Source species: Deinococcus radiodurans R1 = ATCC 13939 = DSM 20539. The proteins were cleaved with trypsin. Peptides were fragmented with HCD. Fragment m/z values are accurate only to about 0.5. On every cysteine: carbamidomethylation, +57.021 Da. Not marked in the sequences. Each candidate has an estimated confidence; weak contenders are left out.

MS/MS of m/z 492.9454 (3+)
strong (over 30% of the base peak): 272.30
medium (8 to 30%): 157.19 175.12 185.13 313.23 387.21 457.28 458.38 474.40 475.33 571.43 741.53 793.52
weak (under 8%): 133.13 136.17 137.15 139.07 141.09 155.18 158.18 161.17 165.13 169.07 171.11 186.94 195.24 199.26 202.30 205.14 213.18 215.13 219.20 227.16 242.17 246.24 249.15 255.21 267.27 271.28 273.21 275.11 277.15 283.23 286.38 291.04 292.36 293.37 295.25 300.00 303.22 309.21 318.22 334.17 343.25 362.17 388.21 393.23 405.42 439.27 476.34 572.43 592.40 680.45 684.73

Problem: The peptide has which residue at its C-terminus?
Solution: R, arginine.

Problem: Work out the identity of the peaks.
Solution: 136.17: Y immonium, 157.19: a2 or y1-H2O, 175.12: y1, 185.13: b2, 255.21: y2-NH3, 272.30: y2, 313.23: b3, 387.21: y3, 458.38: y4, 571.43: y5, 741.53: y7, 793.52: b7

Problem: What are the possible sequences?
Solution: AIQYLFGLLADPR
Certainty: 99%

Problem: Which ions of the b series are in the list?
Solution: b2, b3 and b7.